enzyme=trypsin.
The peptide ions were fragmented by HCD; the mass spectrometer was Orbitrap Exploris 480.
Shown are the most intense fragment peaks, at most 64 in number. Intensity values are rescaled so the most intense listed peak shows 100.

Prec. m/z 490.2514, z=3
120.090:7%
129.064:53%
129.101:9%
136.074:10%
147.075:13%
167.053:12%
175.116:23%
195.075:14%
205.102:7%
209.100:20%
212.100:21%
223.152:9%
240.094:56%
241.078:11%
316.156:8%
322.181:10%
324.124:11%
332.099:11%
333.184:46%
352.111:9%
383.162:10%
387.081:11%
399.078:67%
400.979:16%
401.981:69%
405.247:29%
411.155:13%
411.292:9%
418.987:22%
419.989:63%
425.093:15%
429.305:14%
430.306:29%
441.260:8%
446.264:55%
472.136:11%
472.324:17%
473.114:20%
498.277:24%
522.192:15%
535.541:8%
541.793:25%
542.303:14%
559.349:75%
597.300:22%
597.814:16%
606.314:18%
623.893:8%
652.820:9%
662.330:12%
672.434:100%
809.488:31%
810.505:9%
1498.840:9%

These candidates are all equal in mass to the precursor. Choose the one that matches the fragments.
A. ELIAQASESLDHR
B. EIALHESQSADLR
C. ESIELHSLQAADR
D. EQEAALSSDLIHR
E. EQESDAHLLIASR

The answer is E. Totals of matched b and y ions: 1 for A, 1 for B, 1 for C, 3 for D and 10 for E.

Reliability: 99%
Peaks accounted for: 175.116 y1; 209.100 internal-AH; 240.094 b2-H2O; 241.078 b2-NH3; 316.156 y3-NH3; 322.181 internal-AHL; 324.124 internal-DAH; 333.184 y3; 405.247 y7^2; 411.155 internal-SDAH; 411.292 internal-LLIA; 446.264 y4; 498.277 y9^2; 541.793 y10^2; 559.349 y5; 606.314 y11^2; 672.434 y6; 809.488 y7